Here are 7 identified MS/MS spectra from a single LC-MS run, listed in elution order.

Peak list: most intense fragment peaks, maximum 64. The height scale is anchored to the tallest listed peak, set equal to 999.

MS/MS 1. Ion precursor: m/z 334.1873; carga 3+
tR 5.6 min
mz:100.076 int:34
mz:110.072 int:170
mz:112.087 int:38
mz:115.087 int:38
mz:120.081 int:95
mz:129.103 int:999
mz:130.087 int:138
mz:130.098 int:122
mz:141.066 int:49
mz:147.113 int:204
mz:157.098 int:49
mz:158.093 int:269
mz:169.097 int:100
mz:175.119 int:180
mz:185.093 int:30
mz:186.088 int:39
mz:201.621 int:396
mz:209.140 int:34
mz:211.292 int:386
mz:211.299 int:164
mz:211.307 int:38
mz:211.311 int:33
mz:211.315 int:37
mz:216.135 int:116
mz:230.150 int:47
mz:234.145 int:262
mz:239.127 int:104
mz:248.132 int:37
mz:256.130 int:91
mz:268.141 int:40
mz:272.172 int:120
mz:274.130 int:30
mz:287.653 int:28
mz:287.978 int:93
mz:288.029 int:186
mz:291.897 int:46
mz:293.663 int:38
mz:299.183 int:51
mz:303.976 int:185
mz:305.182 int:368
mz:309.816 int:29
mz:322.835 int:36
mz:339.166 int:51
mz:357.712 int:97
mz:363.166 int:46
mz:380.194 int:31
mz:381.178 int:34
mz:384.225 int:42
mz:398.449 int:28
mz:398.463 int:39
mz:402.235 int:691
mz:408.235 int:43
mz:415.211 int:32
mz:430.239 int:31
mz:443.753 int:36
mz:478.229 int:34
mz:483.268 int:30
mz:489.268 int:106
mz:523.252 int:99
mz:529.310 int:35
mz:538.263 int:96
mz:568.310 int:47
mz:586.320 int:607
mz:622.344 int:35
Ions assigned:
| m/z | ion |
|---|---|
| 147.113 | y1 |
| 234.145 | y2 |
| 305.182 | y3 |
| 402.235 | y4 |
| 201.621 | y4^2+ |
| 489.268 | y5 |
| 586.320 | y6 |
| 293.663 | y6^2+ |
| 357.712 | y7^2+ |
| 408.235 | y8^2+ |
| 443.753 | y9^2+ |
| 186.088 | b2 |
| 129.103 | y1-H2O |
| 130.087 | y1-NH3 |
| 216.135 | y2-H2O |
| 384.225 | y4-H2O |
| 568.310 | y6-H2O |
| 248.132 | b5-NH3^2+ |
| 158.093 | a2 |
| 157.098 | internal-PS-CO |
| 169.097 | internal-PA |
| 185.093 | internal-PS |
| 230.150 | internal-TK |
| 256.130 | internal-SPA |
Assignment: NATKPSPASK 0.99
Bond coverage: 9 of 9
From protein: Sideroflexin-5 (Sfxn5, Q925N0)
Precursor neutral mass: 999.540 Da

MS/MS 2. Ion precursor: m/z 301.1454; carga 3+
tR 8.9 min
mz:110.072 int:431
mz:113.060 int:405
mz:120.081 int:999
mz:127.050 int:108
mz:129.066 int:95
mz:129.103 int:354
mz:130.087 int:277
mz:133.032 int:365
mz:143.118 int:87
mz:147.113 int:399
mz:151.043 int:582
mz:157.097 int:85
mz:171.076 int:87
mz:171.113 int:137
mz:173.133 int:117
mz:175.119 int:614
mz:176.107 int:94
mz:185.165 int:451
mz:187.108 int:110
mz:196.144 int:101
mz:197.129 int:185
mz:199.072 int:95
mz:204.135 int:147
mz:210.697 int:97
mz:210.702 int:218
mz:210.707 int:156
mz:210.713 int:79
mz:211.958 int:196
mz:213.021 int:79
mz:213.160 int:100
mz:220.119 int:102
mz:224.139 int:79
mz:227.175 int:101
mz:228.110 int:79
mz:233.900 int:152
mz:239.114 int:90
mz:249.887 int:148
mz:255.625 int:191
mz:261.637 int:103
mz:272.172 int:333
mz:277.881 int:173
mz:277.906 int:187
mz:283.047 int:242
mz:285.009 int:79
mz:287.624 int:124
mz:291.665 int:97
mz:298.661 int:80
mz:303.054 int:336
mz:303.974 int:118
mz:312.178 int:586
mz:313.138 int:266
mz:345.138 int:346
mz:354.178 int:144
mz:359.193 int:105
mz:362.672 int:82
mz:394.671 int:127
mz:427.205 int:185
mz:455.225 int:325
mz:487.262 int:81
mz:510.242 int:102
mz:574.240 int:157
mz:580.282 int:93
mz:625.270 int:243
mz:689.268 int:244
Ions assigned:
| m/z | ion |
|---|---|
| 175.119 | y1 |
| 312.178 | y2 |
| 427.205 | y3 |
| 574.240 | y4 |
| 287.624 | y4^2+ |
| 689.268 | y5 |
| 345.138 | y5^2+ |
| 394.671 | y6^2+ |
| 213.160 | b2 |
| 510.242 | y4-CH4SO |
| 255.625 | y4-CH4SO^2+ |
| 625.270 | y5-CH4SO |
| 313.138 | y5-CH4SO^2+ |
| 362.672 | y6-CH4SO^2+ |
| 185.165 | a2 |
| 110.072 | H immonium |
Assignment: LVDM(+15.99)DHR 0.99
Bond coverage: 6 of 6
From protein: Ceramide-1-phosphate transfer protein (Cptp, Q8BS40)
Precursor neutral mass: 900.414 Da

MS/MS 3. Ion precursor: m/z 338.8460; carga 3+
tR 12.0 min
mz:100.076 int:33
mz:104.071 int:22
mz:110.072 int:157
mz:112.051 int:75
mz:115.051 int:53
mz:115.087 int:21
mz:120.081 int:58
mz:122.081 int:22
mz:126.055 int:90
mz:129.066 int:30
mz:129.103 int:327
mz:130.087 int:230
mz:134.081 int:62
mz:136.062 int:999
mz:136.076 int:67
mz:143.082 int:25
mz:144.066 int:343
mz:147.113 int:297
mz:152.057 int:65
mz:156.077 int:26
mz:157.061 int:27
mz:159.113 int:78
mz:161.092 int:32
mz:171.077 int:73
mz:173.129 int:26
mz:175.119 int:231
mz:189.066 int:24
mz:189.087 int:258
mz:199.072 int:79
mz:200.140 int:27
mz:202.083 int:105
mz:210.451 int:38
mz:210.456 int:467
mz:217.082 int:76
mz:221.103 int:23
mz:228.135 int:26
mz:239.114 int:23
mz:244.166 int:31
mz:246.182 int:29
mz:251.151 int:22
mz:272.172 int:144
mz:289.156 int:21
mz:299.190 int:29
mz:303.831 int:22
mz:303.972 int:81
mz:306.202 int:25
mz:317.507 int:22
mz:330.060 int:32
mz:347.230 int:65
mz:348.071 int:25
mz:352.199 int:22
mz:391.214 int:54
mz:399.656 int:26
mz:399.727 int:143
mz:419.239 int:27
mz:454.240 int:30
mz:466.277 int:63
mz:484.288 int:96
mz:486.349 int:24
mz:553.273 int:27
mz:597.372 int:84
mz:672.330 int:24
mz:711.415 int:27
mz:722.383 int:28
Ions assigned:
| m/z | ion |
|---|---|
| 147.113 | y1 |
| 246.182 | y2 |
| 347.230 | y3 |
| 484.288 | y4 |
| 597.372 | y5 |
| 299.190 | y5^2+ |
| 711.415 | y6 |
| 399.727 | y7^2+ |
| 217.082 | b2 |
| 129.103 | y1-H2O |
| 130.087 | y1-NH3 |
| 466.277 | y4-H2O |
| 391.214 | y7-NH3^2+ |
| 199.072 | b2-H2O |
| 189.087 | a2 |
| 352.199 | internal-LHT |
| 110.072 | H immonium |
Assignment: DTSNLHTVK 0.99
Bond coverage: 7 of 8
From protein: Neurexin-1 (Nrxn1, Q9CS84)
Precursor neutral mass: 1013.516 Da

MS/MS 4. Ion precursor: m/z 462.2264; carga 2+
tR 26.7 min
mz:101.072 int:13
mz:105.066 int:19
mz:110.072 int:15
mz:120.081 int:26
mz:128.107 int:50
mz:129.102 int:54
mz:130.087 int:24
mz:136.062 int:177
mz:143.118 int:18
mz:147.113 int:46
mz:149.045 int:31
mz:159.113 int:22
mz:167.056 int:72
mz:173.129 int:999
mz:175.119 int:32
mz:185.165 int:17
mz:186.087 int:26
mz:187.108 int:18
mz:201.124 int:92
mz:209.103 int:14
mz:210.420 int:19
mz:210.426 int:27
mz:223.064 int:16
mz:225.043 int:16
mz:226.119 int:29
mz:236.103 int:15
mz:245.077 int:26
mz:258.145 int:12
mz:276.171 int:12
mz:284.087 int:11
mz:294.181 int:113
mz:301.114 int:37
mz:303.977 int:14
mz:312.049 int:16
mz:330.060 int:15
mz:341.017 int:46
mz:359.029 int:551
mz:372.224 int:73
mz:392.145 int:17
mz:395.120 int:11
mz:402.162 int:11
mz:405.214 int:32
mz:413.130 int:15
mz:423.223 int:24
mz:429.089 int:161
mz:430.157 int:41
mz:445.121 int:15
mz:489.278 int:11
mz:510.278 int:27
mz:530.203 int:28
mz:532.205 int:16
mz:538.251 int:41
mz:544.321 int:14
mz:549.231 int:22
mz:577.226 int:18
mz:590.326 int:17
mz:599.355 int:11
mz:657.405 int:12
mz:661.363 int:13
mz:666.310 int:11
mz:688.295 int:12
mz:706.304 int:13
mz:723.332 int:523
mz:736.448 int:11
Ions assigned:
| m/z | ion |
|---|---|
| 147.113 | y1 |
| 294.181 | y2 |
| 423.223 | y3 |
| 538.251 | y4 |
| 666.310 | y5 |
| 723.332 | y6 |
| 201.124 | b2 |
| 258.145 | b3 |
| 129.102 | y1-H2O |
| 130.087 | y1-NH3 |
| 276.171 | y2-H2O |
| 405.214 | y3-H2O |
| 706.304 | y6-NH3 |
| 173.129 | a2 |
| 186.087 | internal-GQ |
| 245.077 | internal-DE |
| 301.114 | internal-GQD |
| 392.145 | internal-DEF |
| 430.157 | internal-GQDE |
| 101.072 | Q immonium |
| 120.081 | F immonium |
Assignment: SIGQDEFK 0.99
Bond coverage: 6 of 7
From protein: Calcium uptake protein 3, mitochondrial (Micu3, Q9CTY5)
Precursor neutral mass: 922.438 Da

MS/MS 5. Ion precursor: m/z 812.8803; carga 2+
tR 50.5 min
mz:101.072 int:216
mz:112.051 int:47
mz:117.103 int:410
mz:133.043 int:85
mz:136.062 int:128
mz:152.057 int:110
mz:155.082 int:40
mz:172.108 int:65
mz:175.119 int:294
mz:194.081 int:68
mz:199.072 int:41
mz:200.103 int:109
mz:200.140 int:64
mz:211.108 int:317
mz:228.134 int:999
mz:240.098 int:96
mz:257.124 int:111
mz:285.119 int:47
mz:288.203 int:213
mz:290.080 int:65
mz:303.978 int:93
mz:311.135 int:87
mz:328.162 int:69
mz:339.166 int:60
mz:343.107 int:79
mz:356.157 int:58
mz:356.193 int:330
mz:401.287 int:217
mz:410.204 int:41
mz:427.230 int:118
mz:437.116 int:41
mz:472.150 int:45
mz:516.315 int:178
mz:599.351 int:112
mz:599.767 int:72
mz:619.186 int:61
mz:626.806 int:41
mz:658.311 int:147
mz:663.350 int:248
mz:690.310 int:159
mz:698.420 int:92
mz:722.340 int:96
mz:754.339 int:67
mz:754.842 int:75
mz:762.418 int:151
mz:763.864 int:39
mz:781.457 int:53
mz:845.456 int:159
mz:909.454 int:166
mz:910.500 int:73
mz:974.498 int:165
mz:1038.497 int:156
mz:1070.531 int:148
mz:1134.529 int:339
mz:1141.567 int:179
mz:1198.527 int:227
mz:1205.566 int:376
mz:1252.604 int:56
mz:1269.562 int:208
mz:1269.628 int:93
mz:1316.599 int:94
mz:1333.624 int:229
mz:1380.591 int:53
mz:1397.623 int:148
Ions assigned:
| m/z | ion |
|---|---|
| 175.119 | y1 |
| 288.203 | y2 |
| 401.287 | y3 |
| 516.315 | y4 |
| 663.350 | y5 |
| 762.418 | y6 |
| 909.454 | y7 |
| 1038.497 | y8 |
| 1198.527 | y9 |
| 599.767 | y9^2+ |
| 1269.562 | y10 |
| 1397.623 | y11 |
| 228.134 | b2 |
| 356.193 | b3 |
| 427.230 | b4 |
| 599.351 | y5-CH4SO |
| 698.420 | y6-CH4SO |
| 845.456 | y7-CH4SO |
| 974.498 | y8-CH4SO |
| 1134.529 | y9-CH4SO |
| 1205.566 | y10-CH4SO |
| 1333.624 | y11-CH4SO |
| 1380.591 | y11-NH3 |
| 690.310 | y11-H2O^2+ |
| 754.339 | y12-H2O^2+ |
| 211.108 | b2-NH3 |
| 339.166 | b3-NH3 |
| 410.204 | b4-NH3 |
| 200.140 | a2 |
| 172.108 | internal-QA-CO |
| 200.103 | internal-QA |
| 257.124 | internal-QQ |
| 290.080 | internal-C(+57.02)E |
| 328.162 | internal-QQA |
| 437.116 | internal-C(+57.02)EM(+15.99) |
| 101.072 | Q immonium |
| 133.043 | C(cam) immonium |
| 754.842 | y12-H2O^2+ iso1 |
Assignment: VQQAC(+57.02)EM(+15.99)VM(+15.99)DILR 0.99
Bond coverage: 11 of 12
From protein: Far upstream element-binding protein 2 (Khsrp, Q3U0V1)
Precursor neutral mass: 1623.746 Da

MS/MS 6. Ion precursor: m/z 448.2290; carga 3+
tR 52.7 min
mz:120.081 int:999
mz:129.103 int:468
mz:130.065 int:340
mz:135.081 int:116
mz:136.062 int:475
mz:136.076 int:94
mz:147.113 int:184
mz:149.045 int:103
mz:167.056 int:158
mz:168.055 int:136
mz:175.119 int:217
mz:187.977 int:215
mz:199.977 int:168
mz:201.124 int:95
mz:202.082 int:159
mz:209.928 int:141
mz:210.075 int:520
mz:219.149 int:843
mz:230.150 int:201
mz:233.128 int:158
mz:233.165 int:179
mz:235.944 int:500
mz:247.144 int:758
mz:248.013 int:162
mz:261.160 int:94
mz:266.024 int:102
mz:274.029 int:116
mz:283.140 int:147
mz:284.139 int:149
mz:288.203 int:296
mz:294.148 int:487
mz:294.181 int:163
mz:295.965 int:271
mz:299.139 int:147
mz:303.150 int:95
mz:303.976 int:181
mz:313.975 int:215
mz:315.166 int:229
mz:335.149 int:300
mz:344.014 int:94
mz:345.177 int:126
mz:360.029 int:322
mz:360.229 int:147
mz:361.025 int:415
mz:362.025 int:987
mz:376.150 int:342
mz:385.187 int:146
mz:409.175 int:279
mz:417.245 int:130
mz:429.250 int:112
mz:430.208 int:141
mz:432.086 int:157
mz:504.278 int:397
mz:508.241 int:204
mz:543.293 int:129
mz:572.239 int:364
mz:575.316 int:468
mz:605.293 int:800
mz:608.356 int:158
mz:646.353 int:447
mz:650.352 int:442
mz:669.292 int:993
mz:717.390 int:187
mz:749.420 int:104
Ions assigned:
| m/z | ion |
|---|---|
| 147.113 | y1 |
| 294.148 | y2 |
| 409.175 | y3 |
| 572.239 | y4 |
| 669.292 | y5 |
| 335.149 | y5^2+ |
| 247.144 | b2 |
| 360.229 | b3 |
| 129.103 | y1-H2O |
| 230.150 | y2-CH4SO |
| 345.177 | y3-CH4SO |
| 508.241 | y4-CH4SO |
| 605.293 | y5-CH4SO |
| 303.150 | y5-CH4SO^2+ |
| 429.250 | b4-H2O |
| 543.293 | b5-H2O |
| 219.149 | a2 |
| 315.166 | internal-ISN |
| 376.150 | internal-PYD |
| 120.081 | F immonium |
| 136.076 | Y immonium |
Assignment: VFISNIPYDM(+15.99)K 0.99
Bond coverage: 7 of 10
From protein: Myelin expression factor 2 (Myef2, Q8C854)
Precursor neutral mass: 1341.665 Da

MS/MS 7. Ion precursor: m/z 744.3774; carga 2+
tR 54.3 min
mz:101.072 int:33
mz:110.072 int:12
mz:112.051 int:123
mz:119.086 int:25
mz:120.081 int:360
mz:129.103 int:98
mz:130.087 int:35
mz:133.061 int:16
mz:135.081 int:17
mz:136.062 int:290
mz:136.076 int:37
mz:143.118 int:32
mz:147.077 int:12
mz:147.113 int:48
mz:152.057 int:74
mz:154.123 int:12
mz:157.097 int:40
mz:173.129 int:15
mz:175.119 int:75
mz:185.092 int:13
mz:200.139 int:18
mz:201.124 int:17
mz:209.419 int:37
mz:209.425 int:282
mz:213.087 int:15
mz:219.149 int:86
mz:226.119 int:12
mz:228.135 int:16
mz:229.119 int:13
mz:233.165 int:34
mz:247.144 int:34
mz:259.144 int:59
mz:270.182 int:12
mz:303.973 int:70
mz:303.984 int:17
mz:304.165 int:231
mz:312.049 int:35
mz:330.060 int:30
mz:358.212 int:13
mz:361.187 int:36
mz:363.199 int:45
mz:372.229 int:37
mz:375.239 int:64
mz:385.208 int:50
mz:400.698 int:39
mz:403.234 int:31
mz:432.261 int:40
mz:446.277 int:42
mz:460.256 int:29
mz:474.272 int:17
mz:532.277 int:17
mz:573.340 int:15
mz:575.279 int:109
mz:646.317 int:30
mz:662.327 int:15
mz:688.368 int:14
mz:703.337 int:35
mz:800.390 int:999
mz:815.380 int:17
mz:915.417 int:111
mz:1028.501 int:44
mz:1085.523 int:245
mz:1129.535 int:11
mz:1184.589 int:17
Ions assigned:
| m/z | ion |
|---|---|
| 175.119 | y1 |
| 363.199 | y3 |
| 575.279 | y5 |
| 646.317 | y6 |
| 703.337 | y7 |
| 800.390 | y8 |
| 400.698 | y8^2+ |
| 915.417 | y9 |
| 1028.501 | y10 |
| 1085.523 | y11 |
| 1184.589 | y12 |
| 157.097 | b2 |
| 304.165 | b3 |
| 403.234 | b4 |
| 460.256 | b5 |
| 573.340 | b6 |
| 688.368 | b7 |
| 129.103 | a2 |
| 375.239 | a4 |
| 432.261 | a5 |
| 185.092 | internal-DP-CO |
| 201.124 | internal-LD-CO |
| 213.087 | internal-DP |
| 219.149 | internal-FV-CO |
| 226.119 | internal-PGA |
| 229.119 | internal-LD |
| 247.144 | internal-FV |
| 270.182 | internal-VGL |
| 361.187 | internal-GFVG |
| 385.208 | internal-VGLD |
| 120.081 | F immonium |
Assignment: VGFVGLDPGAPDSTR 0.99
Bond coverage: 11 of 14
From protein: Potassium voltage-gated channel subfamily KQT member 2 (Kcnq2, Q9Z351)
Precursor neutral mass: 1486.740 Da

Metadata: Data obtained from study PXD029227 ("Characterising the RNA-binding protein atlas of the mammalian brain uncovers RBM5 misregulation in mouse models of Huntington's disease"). The sample material stems from Mus musculus. Digestion was done with trypsin. The peptide ions were fragmented by HCD.